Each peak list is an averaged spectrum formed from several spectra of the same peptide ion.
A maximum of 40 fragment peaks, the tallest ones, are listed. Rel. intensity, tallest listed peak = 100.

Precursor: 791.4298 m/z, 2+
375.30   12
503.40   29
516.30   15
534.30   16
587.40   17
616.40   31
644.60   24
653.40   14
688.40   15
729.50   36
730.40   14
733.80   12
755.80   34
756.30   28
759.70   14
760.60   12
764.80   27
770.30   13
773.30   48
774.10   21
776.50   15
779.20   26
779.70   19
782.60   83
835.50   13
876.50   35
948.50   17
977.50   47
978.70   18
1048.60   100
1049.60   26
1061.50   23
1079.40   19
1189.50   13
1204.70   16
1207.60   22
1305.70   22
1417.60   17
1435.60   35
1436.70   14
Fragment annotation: y9 (1048.60); parent-H2O^2+ (782.60); y8 (977.50); y6 (729.50); y7 (876.50); b13 (1435.60); y5 (616.40); y4 (503.40); y9 M+1 (1049.60); b10-H2O (1061.50); b11 (1207.60); y12 (1305.70); b10 (1079.40); b9-H2O (948.50); b13-H2O or y13-NH3 (1417.60); b6-H2O (587.40); b5 (534.30); y11 (1204.70); b5-H2O (516.30); b7-H2O (688.40); b13 M+1 (1436.70); y12^2+ (653.40); y6 M+1 (730.40); b8-H2O (835.50); b11-H2O (1189.50); y3 (375.30)
Best candidate: FETGVATFLLQEVK, firm, 99%
Modified residues: none; Elemental formula: C74H116N16O22; Intensity explained: 69%; Cleavages seen: 10 of 13; Stretches of unproven order: F1-E2, G4-V5, E12-V13

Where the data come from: The sample was sourced from Schizosaccharomyces pombe. The spectra were recorded with CID fragmentation. The fragment scans are low resolution (about ±0.5 m/z).